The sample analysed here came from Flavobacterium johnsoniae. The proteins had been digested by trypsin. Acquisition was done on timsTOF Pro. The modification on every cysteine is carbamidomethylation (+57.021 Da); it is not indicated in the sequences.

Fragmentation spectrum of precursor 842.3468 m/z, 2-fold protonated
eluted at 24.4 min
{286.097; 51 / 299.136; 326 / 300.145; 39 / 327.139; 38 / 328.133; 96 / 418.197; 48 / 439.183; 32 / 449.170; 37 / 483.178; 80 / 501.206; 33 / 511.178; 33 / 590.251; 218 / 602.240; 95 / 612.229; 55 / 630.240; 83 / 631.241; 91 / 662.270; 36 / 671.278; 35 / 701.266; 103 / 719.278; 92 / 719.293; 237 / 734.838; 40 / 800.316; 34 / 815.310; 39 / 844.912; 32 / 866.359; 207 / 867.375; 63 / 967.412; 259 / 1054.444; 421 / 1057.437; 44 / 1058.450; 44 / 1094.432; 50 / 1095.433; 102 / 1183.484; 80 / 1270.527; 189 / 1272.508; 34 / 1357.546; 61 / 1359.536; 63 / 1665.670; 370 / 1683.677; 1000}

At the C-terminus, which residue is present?
It is arginine (R).

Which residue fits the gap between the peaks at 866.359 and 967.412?
Observed difference: 101.053. Matching residue: threonine (T). Residue mass: 101.048.

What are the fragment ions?
418.197 y3 +NER | 590.251 y5 +GD | 719.293 y6 +E | 866.359 y7 +F | 967.412 y8 +T | 1054.444 y9 +S | 1183.484 y10 +E | 1270.527 y11 +S | 1357.546 y12 +S | 327.139 b2 +YY | 501.206 b4 +SS | 630.240 b5 +E | 1094.432 b9 | 483.178 b4-H2O | 612.229 b5-H2O | 800.316 b7-H2O | 299.136 a2 | 1683.677 parent | 449.170 internal FEGD

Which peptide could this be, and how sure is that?
YYSSESTFEGDNER 99%

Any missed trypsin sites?
Count: 0.

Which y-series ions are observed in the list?
y3, y5, y6, y7, y8, y9, y10, y11 and y12.